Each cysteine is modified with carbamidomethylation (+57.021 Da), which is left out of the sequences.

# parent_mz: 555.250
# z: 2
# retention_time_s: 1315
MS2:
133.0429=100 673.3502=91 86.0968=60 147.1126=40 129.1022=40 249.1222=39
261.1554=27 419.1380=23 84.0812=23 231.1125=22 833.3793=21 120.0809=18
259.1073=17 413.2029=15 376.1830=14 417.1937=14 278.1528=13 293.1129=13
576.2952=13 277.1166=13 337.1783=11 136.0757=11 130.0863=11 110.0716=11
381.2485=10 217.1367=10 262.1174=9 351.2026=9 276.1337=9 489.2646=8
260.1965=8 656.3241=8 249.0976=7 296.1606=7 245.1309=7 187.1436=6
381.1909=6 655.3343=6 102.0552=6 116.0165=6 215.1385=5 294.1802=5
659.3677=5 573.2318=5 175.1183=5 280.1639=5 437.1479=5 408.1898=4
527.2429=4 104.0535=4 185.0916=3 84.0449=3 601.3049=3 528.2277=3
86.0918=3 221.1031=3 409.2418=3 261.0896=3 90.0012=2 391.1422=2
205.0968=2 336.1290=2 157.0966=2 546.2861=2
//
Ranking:
#1 EFCPSLDNK, almost certain
Mods: only the fixed ones | Chemical formula: C47H72N12O17S | Explained intensity: 74% | Bonds covered: 7 of 8 | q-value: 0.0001 | Protein match: Prolyl-tRNA synthetase (NEZAVI_LOCUS3256, A0A9P0H018) | Protein positions: 1632-1640 | Neutral mass: 1108.485 Da
Annotation: 147.1126 (y1), 261.1554 (y2), 376.1830 (y3), 489.2646 (y4), 576.2952 (y5), 673.3502 (y6), 337.1783 (y6(2+)), 833.3793 (y7), 417.1937 (y7(2+)), 277.1166 (b2), 437.1479 (b3), 129.1022 (y1-H2O), 130.0863 (y1-NH3), 655.3343 (y6-H2O), 656.3241 (y6-NH3), 408.1898 (y7-H2O(2+)), 259.1073 (b2-H2O), 419.1380 (b3-H2O), 102.0552 (a1), 249.1222 (a2), 157.0966 (internal-PS-CO), 185.0916 (internal-PS), 413.2029 (internal-PSLD), 527.2429 (internal-PSLDN), 84.0449 (imm(E-H2O)), 84.0812 (imm(K-NH3)), 86.0968 (imm(L/I)), 120.0809 (imm(F)), 133.0429 (imm(C(cam)))

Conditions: The sample was obtained from Nezara viridula. Experimental condition: material: salivary glands; sex and stage: mature female; extract: soluble protein extract, trypsin digest. Cleavage enzyme: trypsin. The measurements were made on Q Exactive Plus.